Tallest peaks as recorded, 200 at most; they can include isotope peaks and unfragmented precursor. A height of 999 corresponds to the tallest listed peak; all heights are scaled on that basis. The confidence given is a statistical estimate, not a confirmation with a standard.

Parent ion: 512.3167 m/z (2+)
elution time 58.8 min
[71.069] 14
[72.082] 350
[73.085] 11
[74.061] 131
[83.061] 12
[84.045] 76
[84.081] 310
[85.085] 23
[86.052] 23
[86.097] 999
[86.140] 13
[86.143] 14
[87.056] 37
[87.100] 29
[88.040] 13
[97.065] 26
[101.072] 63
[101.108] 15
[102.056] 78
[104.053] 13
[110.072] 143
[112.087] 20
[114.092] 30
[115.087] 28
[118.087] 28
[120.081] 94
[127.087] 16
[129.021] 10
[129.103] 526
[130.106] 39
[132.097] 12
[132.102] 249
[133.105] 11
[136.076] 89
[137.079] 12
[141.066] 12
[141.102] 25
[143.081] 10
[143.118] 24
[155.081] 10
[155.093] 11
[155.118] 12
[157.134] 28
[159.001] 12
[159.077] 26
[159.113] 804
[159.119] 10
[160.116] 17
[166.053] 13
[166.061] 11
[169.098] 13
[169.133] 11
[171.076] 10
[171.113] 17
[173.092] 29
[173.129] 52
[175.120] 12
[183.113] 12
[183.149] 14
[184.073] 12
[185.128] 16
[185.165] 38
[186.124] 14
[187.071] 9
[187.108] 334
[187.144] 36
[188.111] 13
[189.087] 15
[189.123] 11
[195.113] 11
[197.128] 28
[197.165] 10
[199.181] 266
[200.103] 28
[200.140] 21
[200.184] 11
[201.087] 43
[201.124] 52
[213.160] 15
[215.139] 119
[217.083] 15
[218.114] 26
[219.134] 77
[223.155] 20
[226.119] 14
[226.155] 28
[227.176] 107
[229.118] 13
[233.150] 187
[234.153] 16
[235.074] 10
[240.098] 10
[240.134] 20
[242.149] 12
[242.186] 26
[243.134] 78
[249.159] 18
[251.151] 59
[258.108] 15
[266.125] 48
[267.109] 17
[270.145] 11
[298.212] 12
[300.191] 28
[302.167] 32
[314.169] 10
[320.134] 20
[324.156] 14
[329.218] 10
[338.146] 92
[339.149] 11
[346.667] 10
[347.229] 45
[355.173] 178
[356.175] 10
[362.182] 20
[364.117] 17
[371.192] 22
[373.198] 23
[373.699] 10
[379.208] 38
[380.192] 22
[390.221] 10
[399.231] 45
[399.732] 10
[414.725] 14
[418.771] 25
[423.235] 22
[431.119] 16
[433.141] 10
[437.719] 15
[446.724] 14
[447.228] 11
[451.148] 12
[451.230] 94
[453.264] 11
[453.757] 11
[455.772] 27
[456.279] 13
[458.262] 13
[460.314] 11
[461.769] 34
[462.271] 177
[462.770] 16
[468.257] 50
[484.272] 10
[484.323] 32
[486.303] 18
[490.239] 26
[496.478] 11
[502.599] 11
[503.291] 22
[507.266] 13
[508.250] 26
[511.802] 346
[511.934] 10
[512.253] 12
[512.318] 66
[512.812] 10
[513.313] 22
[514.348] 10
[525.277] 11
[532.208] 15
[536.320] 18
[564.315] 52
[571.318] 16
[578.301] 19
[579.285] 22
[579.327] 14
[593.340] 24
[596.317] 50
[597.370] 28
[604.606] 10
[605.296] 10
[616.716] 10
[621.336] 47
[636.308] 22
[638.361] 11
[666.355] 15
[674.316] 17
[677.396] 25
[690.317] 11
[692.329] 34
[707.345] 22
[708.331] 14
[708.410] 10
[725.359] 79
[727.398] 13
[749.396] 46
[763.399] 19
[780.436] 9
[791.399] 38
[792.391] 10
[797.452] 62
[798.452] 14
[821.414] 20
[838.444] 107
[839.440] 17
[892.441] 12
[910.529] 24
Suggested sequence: LLAEHIKSL 99%
Molecular formula: C47H82N12O13
Calculated monoisotopic mass: 1022.6124 Da
Precursor mass error: +6.3 ppm
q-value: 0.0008
Protein: Integrator complex subunit 3 (INTS3, Q68E01)
Protein positions: 887-895
Protein's organism: Homo sapiens
Precursor neutral mass: 1022.619 Da
Order taken from the database: none
Ions assigned: y(1) 132.102, y(2) 219.134, y(3) 347.229, y(4) 460.314, y(5) 597.370, y(7) 797.452, y(7)(2+) 399.231, y(8) 910.529, y(8)(2+) 455.772, b(2) 227.176, b(3) 298.212, b(5) 564.315, b(6) 677.396, y(1)-H2O 114.092, y(2)-H2O 201.124, y(3)-H2O 329.218, y(6)-H2O 708.410, y(7)-H2O(2+) 390.221, a(2) 199.181, a(5) 536.320, int LAE 314.169, int AEH-H2O 320.134, int AEH 338.146, int EHI-H2O 362.182, int EHI 380.192, int LAEH 451.230, immonium E-H2O 84.045, immonium K-NH3 84.081, immonium L/I 86.097, immonium K 101.108, immonium E 102.056, immonium H 110.072, immonium K-NH3 iso1 85.085, y(1) iso1 133.105, a(2) iso1 200.184, int AEH iso1 339.149, y(7)(2+) iso1 399.732, y(7) iso1 798.452

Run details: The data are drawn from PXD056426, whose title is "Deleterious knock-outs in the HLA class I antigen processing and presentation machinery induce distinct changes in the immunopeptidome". Sample species: Homo sapiens. The sample: strain: HAP1; material: cultured cells; extract: HLA class I immunopeptides (W6/32 immunoprecipitation). Proteolytic digestion was not part of the sample preparation. Spectra were acquired by HCD fragmentation; the instrument was Q Exactive HF.